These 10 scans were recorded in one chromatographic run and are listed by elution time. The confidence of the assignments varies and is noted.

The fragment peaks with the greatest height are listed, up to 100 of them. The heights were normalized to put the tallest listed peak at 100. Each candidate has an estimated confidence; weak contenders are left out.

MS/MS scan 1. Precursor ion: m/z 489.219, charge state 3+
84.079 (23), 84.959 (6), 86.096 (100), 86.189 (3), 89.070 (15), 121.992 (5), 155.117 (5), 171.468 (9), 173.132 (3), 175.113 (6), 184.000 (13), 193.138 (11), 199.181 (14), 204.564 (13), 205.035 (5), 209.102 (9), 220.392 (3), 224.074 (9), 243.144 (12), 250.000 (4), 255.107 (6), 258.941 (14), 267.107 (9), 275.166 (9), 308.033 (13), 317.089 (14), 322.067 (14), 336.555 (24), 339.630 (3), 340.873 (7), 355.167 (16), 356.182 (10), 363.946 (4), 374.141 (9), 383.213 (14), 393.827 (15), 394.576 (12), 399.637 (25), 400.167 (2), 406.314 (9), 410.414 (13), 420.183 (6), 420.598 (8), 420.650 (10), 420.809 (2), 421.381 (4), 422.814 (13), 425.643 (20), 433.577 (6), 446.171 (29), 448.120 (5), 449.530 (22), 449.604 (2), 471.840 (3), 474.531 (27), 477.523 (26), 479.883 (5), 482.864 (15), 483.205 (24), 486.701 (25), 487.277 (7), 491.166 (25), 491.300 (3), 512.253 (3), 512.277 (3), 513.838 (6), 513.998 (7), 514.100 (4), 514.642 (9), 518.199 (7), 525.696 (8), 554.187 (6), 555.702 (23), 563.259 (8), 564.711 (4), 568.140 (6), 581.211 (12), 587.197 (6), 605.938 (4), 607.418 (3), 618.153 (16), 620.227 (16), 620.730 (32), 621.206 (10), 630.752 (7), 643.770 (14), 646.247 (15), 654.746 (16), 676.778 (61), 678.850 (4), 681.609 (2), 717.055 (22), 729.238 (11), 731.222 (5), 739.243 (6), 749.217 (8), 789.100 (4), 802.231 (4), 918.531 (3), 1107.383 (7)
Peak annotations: 383.213 y3 +HAR | 339.630 y5++ +QE(ca) | 555.702 y9++ | 620.227 y10++ +E | 676.778 y11++ +L | 646.247 b11++ | 446.171 y7-NH3++ | 199.181 a2 | 483.205 prec-H2O+++ | 86.096 imm L/I
Interpretation: ILEDSTEQEHAR plus a calcium ion in place of two protons (+37.947 Da), site not determined
Estimated probability: 85%
Observed mass: 1464.635 Da

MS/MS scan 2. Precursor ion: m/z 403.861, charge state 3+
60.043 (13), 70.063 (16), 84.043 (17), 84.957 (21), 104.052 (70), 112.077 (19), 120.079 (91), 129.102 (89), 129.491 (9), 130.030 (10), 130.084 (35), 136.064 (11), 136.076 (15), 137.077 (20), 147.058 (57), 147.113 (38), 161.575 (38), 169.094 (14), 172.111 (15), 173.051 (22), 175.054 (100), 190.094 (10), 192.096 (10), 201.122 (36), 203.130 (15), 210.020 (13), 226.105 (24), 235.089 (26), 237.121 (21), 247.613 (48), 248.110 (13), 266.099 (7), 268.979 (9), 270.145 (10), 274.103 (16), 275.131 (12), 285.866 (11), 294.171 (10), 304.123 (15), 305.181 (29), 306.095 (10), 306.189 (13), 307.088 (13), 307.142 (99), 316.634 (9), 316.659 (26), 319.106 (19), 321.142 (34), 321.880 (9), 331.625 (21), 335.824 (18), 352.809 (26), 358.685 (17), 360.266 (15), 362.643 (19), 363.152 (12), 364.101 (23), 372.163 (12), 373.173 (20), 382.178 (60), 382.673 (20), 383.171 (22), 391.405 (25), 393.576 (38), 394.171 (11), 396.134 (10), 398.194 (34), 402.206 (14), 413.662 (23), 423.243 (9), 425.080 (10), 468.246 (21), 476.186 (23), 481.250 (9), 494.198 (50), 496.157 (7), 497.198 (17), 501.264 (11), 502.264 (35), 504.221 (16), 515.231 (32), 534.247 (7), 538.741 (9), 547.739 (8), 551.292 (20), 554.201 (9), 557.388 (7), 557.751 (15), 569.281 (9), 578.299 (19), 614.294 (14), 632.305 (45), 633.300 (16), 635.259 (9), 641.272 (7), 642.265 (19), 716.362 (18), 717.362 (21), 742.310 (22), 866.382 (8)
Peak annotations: 147.113 y1 +K | 305.181 y3 +SA | 468.246 y4 +Y | 716.362 y6 +FT | 358.685 y6++ | 494.198 b5 | 641.272 b6 +F | 321.142 b6++ | 742.310 b7 +T | 129.102 y1-H2O | 130.084 y1-NH3 | 201.122 y2-NH3 | 551.292 y5-H2O | 476.186 b5-H2O | 70.063 imm P | 120.079 imm F | 136.076 imm Y
Interpretation: PSHGDFTYSAK
Estimated probability: 85%
Elemental formula: C54H76N14O18
Observed mass: 1208.561 Da
Order taken from the database: P1-D5, S9-A10

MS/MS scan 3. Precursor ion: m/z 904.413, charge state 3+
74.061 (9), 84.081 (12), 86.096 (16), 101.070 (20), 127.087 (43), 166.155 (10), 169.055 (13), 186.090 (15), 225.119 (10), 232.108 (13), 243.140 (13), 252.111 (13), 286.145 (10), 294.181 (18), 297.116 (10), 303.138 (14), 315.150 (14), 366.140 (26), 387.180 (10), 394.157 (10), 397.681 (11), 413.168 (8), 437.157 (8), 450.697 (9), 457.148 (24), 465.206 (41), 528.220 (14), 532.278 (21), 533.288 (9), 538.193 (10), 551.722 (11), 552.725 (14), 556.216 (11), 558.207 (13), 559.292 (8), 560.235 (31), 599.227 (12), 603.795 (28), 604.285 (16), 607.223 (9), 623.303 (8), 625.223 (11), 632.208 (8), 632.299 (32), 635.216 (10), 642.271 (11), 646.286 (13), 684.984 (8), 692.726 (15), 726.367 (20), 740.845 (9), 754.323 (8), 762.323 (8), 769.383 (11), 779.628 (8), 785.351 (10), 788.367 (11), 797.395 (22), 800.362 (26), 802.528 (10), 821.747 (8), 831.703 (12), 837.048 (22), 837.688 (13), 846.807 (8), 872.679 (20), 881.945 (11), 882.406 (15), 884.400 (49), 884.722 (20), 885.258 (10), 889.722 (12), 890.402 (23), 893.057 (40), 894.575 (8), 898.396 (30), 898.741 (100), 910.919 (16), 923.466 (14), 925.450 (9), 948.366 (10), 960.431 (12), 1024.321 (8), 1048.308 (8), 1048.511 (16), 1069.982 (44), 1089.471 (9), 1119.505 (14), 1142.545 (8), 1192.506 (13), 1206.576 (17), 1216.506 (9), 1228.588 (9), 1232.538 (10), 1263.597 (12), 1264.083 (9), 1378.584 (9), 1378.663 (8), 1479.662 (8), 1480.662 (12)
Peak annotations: 74.061 y1++ +K | 294.181 y2 +F | 532.278 y4 +TH | 923.466 y7 +EYV | 1206.576 y10 +PAD | 603.795 y10++ | 1263.597 y11 +G | 632.299 y11++ | 1479.662 y13 +TD | 1069.982 y19++ | 186.090 b2 +QG | 948.366 b9 | 560.235 b10++ +K(carb) | 1232.538 b11 +I | 623.303 y11-H2O++ | 788.367 y14-NH3++ | 297.116 b3-NH3 | 457.148 b4-NH3 | 556.216 b5-NH3 | 642.271 b6-H2O | 551.722 b10-NH3++ | 101.070 a1 | 286.145 a3 | 898.396 prec-H2O+++ | 898.741 prec-NH3+++ | 413.168 internal-PADE | 84.081 imm K-NH3 | 86.096 imm L/I | 1480.662 y13 13C
Interpretation: QGQC(cam)VSC(cam)AGK(carb)ITDGPADEYVTHFK
Estimated probability: 40%
Observed mass: 2710.217 Da

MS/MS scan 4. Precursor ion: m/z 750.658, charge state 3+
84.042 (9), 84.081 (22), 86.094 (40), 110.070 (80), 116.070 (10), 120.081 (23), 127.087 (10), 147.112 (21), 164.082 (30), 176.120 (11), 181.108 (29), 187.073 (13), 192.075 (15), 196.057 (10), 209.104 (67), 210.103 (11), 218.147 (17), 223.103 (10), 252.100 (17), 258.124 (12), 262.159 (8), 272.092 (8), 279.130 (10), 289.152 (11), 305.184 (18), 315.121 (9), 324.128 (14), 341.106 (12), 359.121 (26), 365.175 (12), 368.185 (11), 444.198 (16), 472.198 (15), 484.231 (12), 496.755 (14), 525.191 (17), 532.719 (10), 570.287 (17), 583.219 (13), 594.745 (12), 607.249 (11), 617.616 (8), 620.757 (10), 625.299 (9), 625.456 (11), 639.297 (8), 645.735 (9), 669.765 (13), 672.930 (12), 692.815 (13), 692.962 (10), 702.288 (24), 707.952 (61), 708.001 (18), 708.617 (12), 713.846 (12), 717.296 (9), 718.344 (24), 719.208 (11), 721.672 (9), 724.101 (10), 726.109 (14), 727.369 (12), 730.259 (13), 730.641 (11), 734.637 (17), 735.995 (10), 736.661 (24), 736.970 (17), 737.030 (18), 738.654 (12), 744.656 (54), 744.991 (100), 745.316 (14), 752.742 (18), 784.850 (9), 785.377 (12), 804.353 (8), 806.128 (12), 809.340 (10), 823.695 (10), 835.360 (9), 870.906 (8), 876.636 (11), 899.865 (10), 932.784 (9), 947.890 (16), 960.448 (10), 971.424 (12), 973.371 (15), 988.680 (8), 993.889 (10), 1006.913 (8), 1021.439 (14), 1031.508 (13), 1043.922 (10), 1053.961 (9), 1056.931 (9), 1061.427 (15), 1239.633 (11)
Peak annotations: none
Interpretation: no confident match
Observed mass: 2248.952 Da

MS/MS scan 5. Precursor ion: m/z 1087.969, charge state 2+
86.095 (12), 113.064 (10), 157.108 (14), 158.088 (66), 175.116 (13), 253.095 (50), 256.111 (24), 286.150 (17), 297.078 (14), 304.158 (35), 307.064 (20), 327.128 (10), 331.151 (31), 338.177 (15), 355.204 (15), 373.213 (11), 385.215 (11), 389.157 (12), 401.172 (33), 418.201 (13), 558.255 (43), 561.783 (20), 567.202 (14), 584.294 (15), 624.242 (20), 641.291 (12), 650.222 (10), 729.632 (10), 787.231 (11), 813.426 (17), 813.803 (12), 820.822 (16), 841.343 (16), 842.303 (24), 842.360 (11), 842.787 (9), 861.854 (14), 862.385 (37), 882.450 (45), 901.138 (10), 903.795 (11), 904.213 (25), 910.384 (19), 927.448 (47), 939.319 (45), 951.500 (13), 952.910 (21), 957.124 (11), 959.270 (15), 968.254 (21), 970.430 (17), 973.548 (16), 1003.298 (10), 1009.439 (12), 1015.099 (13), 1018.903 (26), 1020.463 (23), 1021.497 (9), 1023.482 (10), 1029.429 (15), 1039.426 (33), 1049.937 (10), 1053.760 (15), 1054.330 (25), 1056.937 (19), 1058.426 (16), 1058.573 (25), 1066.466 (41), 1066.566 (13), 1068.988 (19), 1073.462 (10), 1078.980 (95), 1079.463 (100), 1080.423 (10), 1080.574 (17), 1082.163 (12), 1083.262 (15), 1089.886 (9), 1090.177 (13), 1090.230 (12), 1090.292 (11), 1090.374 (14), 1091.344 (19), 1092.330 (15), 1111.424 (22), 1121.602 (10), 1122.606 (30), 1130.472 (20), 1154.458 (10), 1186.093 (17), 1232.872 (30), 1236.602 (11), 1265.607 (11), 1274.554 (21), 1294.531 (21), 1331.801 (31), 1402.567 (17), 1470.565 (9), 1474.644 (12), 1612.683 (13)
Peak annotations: 175.116 y1 +R | 304.158 y2 +E | 418.201 y3 +N | 951.500 y8 | 1121.602 y10 +VA | 1236.602 y11 +D | 861.854 y15++ | 338.177 b3 +SLH | 939.319 b8 | 1054.330 b9 +D | 1470.565 b13 | 157.108 y1-H2O | 158.088 y1-NH3 | 286.150 y2-H2O | 401.172 y3-NH3 | 910.384 y16-H2O++ | 1079.463 prec-NH3++ | 86.095 imm L/I
Interpretation: SLHDEFGDDVAFVSVTNER, carrying a calcium ion in place of two protons (+37.947 Da) at an undetermined site
Estimated probability: 90%
Observed mass: 2173.923 Da

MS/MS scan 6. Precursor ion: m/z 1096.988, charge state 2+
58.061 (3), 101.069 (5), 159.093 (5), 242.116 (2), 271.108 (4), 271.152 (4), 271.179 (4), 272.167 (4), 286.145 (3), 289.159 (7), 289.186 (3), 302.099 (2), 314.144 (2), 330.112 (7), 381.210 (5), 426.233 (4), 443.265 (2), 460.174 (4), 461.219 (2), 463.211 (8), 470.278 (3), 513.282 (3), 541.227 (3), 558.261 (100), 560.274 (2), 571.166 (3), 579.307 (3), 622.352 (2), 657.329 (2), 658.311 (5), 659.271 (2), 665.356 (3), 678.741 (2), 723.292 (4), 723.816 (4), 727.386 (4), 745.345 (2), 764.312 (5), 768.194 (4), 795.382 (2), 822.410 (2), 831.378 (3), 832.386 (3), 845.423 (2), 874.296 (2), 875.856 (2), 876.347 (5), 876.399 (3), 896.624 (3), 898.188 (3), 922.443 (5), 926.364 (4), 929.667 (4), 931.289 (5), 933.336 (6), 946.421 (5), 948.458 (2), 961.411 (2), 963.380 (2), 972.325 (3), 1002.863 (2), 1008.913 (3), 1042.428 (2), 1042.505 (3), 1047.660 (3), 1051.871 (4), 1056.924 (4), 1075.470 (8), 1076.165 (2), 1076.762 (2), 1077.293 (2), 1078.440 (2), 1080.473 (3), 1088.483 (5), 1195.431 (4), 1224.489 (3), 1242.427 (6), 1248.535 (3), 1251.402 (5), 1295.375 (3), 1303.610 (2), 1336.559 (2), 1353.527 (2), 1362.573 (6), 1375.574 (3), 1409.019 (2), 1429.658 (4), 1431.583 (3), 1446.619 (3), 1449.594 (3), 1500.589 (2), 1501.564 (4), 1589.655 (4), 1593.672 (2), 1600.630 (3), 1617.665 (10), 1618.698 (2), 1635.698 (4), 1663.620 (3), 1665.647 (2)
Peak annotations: 289.159 y2 +NR | 461.219 y4 +GD | 558.261 y5 +P | 657.329 y6 +V | 946.421 y9 +DSS | 1224.489 y11 +M(ox)M | 1353.527 y12 +E | 1500.589 y13 +F | 875.856 y15++ +SY | 443.265 b4 | 1362.573 b11 | 1449.594 b12 +S | 1635.698 b14 +SV | 271.152 y2-H2O | 541.227 y5-NH3 | 426.233 b4-NH3 | 822.410 b7-H2O | 1431.583 b12-H2O | 1617.665 b14-H2O | 1618.698 b14-NH3 | 1088.483 prec-NH3++
Interpretation: (carb)-TAVKSYFEM(ox)MDSSVPGDNR
Estimated probability: 35%
Runners-up: (carb)-TAVKSYFEMM(ox)DSSVPGDNR, probability 25%; TAVK(carb)SYFEM(ox)MDSSVPGDNR, probability 20%
The doubt is over which residue is modified.
Observed mass: 2191.961 Da

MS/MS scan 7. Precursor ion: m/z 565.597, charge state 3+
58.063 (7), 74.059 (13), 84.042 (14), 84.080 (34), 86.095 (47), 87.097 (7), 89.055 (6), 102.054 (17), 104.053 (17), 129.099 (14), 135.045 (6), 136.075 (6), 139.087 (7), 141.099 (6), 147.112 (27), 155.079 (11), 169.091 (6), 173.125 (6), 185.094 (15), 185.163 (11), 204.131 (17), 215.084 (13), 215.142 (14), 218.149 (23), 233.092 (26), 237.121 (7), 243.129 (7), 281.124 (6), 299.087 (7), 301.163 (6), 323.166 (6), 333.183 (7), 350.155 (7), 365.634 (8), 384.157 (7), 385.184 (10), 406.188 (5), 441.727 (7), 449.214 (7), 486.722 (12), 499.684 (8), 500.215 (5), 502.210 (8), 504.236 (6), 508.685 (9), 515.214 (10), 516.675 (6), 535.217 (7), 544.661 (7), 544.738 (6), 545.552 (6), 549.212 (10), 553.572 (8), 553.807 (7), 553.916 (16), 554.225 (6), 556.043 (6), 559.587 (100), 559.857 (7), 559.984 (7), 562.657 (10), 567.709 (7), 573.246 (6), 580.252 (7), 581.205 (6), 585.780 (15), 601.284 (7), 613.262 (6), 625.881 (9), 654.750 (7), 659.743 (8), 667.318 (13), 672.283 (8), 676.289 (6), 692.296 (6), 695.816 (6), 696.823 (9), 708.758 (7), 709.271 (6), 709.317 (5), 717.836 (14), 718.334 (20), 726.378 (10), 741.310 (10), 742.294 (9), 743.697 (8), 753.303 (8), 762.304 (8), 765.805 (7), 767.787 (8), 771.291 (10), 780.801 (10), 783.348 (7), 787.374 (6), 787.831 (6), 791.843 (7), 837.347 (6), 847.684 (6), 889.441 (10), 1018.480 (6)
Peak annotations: 147.112 y1 +K | 74.059 y1++ | 204.131 y2 +G | 449.214 y5 +GGM | 486.722 y10++ | 585.780 y12++ +VV | 667.318 y13++ +Y | 717.836 y14++ +T | 783.348 y15++ +M | 709.317 y14-NH3++ | 102.054 a1 | 233.092 a2 | 559.587 prec-H2O+++ | 84.080 imm K-NH3 | 86.095 imm L/I | 104.053 imm M | 136.075 imm Y | 87.097 imm L/I 13C | 718.334 y14++ 13C
Interpretation: EMTYVVGSEVLGGMGK and a potassium ion in place of a proton (+37.956 Da), position not fixed by the fragments
Estimated probability: 50%
Observed mass: 1693.769 Da

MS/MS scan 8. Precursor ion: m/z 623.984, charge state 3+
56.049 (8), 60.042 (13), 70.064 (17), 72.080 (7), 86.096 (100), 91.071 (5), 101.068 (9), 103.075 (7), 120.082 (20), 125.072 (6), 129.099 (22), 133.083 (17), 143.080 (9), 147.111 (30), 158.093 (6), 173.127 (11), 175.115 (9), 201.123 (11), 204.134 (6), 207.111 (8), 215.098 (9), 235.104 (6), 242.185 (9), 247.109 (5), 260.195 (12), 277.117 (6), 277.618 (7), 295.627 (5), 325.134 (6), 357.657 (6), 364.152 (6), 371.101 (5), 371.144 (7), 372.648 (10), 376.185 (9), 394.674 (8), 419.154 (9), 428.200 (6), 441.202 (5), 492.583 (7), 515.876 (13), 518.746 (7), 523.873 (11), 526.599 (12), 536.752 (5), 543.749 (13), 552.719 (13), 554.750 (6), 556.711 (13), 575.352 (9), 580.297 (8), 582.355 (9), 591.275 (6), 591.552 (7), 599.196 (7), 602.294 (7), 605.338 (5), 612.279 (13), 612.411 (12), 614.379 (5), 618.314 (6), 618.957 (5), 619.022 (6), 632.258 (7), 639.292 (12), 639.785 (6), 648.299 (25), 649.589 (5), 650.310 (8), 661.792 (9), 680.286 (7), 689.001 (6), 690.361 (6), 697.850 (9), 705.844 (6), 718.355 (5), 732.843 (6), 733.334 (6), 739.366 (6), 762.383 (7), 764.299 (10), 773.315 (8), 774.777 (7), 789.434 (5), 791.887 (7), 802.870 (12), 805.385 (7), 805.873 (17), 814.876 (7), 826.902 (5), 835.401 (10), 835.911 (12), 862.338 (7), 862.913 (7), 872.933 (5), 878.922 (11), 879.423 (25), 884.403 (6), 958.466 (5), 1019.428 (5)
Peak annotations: 147.111 y1 +K | 260.195 y2 +I | 204.134 y3++ +F | 575.352 y5 +PA | 789.434 y7 +VD | 835.401 y14++ | 878.922 y15++ +S | 201.123 b2 +LS | 242.185 y2-H2O | 826.902 y14-NH3++ | 173.127 a2 | 70.064 imm P | 72.080 imm V | 86.096 imm L/I | 120.082 imm F
Interpretation: LSFEVQLPEVDPAFIK and a calcium ion in place of two protons (+37.947 Da), position not fixed by the fragments
Estimated probability: 35%
Observed mass: 1868.930 Da

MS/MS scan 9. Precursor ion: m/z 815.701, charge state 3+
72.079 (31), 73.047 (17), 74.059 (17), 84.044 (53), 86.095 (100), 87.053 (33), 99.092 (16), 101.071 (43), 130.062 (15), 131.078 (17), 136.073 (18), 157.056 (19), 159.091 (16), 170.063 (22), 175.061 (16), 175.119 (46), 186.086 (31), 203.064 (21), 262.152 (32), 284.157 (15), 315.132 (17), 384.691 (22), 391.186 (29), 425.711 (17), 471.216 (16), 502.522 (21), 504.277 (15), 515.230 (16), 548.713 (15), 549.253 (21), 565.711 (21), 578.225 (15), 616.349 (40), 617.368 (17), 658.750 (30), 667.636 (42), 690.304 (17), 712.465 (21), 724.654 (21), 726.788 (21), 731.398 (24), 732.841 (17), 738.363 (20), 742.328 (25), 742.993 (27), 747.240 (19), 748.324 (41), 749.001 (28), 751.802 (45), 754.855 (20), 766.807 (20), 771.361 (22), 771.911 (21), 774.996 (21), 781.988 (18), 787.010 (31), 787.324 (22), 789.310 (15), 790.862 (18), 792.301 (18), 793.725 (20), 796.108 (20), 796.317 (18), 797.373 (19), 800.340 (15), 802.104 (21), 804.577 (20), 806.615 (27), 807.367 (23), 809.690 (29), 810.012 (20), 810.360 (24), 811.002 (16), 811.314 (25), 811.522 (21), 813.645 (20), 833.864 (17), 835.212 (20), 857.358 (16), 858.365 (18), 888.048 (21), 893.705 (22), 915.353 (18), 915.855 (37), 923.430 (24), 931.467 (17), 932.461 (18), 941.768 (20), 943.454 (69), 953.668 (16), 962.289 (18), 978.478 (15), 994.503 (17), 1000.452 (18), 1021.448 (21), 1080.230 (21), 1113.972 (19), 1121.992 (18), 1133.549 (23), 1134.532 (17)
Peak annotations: none
Interpretation: no confident match
Observed mass: 2444.081 Da

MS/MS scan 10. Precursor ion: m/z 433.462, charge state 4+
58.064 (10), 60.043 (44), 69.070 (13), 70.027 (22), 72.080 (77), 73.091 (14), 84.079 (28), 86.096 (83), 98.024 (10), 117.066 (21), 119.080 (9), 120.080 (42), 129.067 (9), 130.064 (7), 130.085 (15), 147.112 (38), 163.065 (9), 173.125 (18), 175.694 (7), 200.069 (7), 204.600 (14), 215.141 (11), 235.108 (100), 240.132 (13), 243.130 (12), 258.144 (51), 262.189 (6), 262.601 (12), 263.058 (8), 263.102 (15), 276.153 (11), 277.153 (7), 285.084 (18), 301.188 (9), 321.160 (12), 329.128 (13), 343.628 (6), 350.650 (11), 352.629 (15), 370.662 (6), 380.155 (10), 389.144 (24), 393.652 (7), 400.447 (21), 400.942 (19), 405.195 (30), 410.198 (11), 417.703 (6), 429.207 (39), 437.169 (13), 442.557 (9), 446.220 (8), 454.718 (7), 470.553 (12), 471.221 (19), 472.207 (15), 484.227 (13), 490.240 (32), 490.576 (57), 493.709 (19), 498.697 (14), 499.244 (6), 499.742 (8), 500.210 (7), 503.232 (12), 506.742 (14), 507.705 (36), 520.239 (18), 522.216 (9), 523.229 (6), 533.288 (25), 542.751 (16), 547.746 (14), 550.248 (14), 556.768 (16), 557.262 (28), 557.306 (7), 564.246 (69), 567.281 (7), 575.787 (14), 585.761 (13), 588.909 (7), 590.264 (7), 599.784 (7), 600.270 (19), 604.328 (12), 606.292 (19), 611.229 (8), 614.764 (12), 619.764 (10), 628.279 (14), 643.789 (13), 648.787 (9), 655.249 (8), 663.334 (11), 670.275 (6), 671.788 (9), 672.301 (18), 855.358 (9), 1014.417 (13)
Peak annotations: 147.112 y1 +K | 276.153 y2 +E | 533.288 y5 +GSI | 604.328 y6 +A | 556.768 y10++ | 606.292 y11++ +V | 263.102 b2 +DF | 520.239 b5 +GSL | 1014.417 b9 | 130.085 y1-NH3 | 258.144 y2-H2O | 389.144 b4-H2O | 235.108 a2 | 429.207 prec-NH3++++ | 60.043 imm S | 72.080 imm V | 84.079 imm K-NH3 | 86.096 imm L/I | 120.080 imm F
Interpretation: DFGSLVDELLAGSIEK with a potassium ion in place of a proton (+37.956 Da); the site is not settled
Estimated probability: 90%
Observed mass: 1729.819 Da

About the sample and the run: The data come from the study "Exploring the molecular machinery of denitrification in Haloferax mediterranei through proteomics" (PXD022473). The origin of the sample is Haloferax mediterranei ATCC 33500. Conditions of this sample: strain: R-4 (ATCC 33500); material: membrane fraction (detergent micelles); genotype: wild type; treatment: anaerobic with 50 mM nitrate (denitrifying); time: 6 days anaerobic incubation; medium: 20% salt water with 0.5% yeast extract; extract: Triton X-100 solubilised membrane proteins; method: reversed-phase peptide LC, positive ESI QTOF, Auto MS/MS. Proteolytic enzyme: trypsin. MS/MS fragmentation: CID.